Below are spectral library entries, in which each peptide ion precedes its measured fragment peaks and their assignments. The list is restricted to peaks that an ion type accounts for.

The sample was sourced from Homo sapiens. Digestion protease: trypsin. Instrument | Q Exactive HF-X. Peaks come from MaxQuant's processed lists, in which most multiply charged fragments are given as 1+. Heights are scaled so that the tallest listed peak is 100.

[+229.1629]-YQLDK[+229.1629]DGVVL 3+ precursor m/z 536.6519
(1377.778, 21) [b8]
(1349.784, 73) [a8]
(1278.709, 100) [b7]
(1221.688, 57) [b6]
(1106.661, 8) [b5]
(749.403, 12) [b4]
(645.340, 4) [int DK[+229.1629]DG]
(634.377, 3) [b3]
(530.313, 4) [int K[+229.1629]DG]
(521.293, 21) [b2]
(473.293, 6) [int DK[+229.1629]]
(393.233, 12) [b1]
(365.238, 5) [a1]
(231.170, 12) [y2]
(230.170, 34) [cleaved tag]
(136.076, 4) [immonium Y]
(132.102, 12) [y1]
Chance of being right: 0.99

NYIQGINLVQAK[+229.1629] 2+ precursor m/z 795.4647
(1199.733, 8) [y9]
(1182.707, 7) [y9-17]
(901.567, 12) [y6]
(787.524, 13) [y5]
(674.440, 44) [y4]
(575.371, 56) [y3]
(558.344, 11) [y3-17]
(447.313, 40) [y2]
(391.197, 34) [b3]
(376.275, 42) [y1]
(373.187, 7) [b3-18]
(299.171, 15) [int IQG]
(285.155, 9) [int GIN]
(278.114, 48) [b2]
(250.119, 84) [a2]
(242.150, 6) [int IQ]
(230.170, 100) [cleaved tag]
(228.134, 11) [int IN]
(186.087, 8) [int QG]
(136.076, 21) [immonium Y]
Chance of being right: 0.99